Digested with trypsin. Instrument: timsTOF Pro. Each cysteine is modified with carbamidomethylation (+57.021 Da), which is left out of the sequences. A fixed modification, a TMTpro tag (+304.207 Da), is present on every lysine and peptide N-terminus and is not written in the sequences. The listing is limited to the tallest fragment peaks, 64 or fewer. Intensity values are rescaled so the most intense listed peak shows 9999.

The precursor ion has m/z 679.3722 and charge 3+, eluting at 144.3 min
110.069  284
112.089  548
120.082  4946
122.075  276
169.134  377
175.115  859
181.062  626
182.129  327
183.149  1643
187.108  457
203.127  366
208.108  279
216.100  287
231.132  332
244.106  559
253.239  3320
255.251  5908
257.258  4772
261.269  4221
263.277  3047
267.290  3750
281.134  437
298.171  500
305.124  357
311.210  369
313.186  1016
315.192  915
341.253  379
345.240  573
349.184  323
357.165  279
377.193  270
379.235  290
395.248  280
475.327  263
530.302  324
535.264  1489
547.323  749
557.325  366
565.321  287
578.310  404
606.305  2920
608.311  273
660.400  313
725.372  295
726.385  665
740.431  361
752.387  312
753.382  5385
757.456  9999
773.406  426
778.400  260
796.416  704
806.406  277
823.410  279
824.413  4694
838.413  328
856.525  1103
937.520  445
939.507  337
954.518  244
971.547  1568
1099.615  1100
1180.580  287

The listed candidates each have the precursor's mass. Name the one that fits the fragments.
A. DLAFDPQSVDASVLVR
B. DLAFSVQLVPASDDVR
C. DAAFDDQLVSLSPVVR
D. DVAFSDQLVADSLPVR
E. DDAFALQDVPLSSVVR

It's E: DDAFALQDVPLSSVVR.

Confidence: 99%
Identified fragments:
| m/z | ion |
|---|---|
| 120.08 | imm F |
| 187.11 | int SV |
| 313.19 | int ALQ |
| 379.24 | y7++ |
| 530.30 | y5-NH3 |
| 535.26 | b2 |
| 547.32 | y5 |
| 578.31 | a3 |
| 606.31 | b3 |
| 660.40 | y6 |
| 740.43 | y7-NH3 |
| 753.38 | b4 |
| 757.46 | y7 |
| 796.42 | a5 |
| 806.41 | b5-H2O |
| 824.41 | b5 |
| 856.53 | y8 |
| 954.52 | y9-NH3 |
| 971.55 | y9 |
| 1099.62 | y10 |
| 1180.58 | b8 |